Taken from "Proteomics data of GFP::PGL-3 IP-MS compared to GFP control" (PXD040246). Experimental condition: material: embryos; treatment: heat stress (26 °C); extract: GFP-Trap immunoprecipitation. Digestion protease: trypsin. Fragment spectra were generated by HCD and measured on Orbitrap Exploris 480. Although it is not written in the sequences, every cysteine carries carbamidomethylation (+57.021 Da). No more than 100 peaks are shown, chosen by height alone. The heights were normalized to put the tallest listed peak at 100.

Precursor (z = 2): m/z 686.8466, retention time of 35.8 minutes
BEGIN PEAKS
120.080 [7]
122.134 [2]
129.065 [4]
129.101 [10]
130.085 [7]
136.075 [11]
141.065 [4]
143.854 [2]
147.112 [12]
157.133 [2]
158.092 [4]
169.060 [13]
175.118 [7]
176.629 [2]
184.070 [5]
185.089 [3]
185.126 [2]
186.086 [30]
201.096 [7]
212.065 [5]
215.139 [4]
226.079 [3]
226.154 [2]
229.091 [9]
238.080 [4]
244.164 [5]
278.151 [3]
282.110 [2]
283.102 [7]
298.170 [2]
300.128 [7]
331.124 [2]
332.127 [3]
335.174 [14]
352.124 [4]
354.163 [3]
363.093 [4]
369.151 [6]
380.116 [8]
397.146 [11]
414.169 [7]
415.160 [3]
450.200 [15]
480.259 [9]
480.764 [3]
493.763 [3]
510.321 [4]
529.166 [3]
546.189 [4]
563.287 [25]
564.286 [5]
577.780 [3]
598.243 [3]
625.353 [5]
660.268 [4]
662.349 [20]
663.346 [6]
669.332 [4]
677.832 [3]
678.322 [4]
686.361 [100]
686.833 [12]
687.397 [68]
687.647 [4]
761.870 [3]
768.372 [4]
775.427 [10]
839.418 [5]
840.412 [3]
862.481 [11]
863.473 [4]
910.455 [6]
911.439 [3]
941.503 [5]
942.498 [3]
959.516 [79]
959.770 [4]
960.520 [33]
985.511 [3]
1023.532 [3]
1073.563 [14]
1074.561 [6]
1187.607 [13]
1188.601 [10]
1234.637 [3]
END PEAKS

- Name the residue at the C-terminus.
  Lysine (K).

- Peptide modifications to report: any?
  None.

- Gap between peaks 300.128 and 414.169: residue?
  The distance between the peaks is 114.041, which fits the residue mass of asparagine (N), 114.043.

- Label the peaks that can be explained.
  * 959.52 = y9
* 960.52 = y9 isotope
* 186.09 = b2
* 563.29 = y5
* 662.35 = y6
* 450.20 = y4
* 1073.56 = y10
* 335.17 = y3
* 1187.61 = y11
* 169.06 = b2-NH3
* 147.11 = y1
* 862.48 = y8
* 397.15 = b4-NH3
* 1188.60 = y11 isotope
* 129.10 = y1-H2O
* 775.43 = y7
* 480.26 = y9^2+
* 229.09 = internal-NN
* 300.13 = b3
* 414.17 = b4
* 130.09 = y1-NH3
* 283.10 = b3-NH3
* 201.10 = internal-NN-CO
* 1074.56 = y10 isotope
* 625.35 = internal-PSLVID
* 941.50 = y9-H2O
* 564.29 = y5 isotope
* 158.09 = a2
* 678.32 = prec-NH3^2+
* 480.76 = y9^2+ isotope
* 677.83 = prec-H2O^2+
* 278.15 = y2
* 185.09 = internal-PS
* 598.24 = b6

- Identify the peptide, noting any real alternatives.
  GQNNPSLVIDGMK (prob. 99%)